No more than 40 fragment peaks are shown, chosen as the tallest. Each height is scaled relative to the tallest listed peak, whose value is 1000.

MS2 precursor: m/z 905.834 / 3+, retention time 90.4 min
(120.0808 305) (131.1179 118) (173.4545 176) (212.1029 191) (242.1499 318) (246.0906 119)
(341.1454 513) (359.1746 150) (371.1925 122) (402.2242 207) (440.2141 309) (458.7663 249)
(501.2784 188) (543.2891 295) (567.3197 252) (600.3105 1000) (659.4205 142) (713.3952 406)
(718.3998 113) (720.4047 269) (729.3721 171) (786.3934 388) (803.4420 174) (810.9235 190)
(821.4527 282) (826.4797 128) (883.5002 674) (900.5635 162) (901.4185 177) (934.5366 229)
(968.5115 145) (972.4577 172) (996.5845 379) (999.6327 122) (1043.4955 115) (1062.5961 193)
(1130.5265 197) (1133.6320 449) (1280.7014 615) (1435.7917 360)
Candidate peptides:
1. HLLENITLQAFPNEVLGLIGPNGAGK, probability 99%
Modified residues: none; Elemental formula: C123H199N33O36; Explained intensity: 77%; Bonds covered: 13 of 25; Protein match: Iron chelate uptake transporter (FeCT) family, ATPase (SMUL_0093, A0AA86AIK7); Taxon: Sulfurospirillum multivorans; Stretches of unproven order: H1-I6, P12-E14, P21-K26
Annotated peaks: immonium F = 120.08, int. PN = 212.10, int. LQ = 242.15, int. PNE = 341.15, int. FPN = 359.17, b7-H2O(2+) = 402.22, int. PNEV = 440.21, b8-H2O(2+) = 458.77, y6 = 543.29, b10(2+) = 567.32, y7 = 600.31, y8 = 713.40, y15(2+) = 718.40, b6 = 720.40, b7-H2O = 803.44, b14(2+) = 810.92, b7 = 821.45, y9 = 826.48, y10 = 883.50, b8 = 934.54, y11 = 996.58, b9 = 1062.60, b10 = 1133.63, b11 = 1280.70, y15 = 1435.79

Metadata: Species listed for the study: Sulfurospirillum multivorans and Sulfurospirillum cavolei NBRC 109482. The sample: material: cells; extract: crude extract, short SDS gel cleanup. The enzyme used for digestion was trypsin. The fragmentation method was HCD, and the measurements were made on Orbitrap Fusion.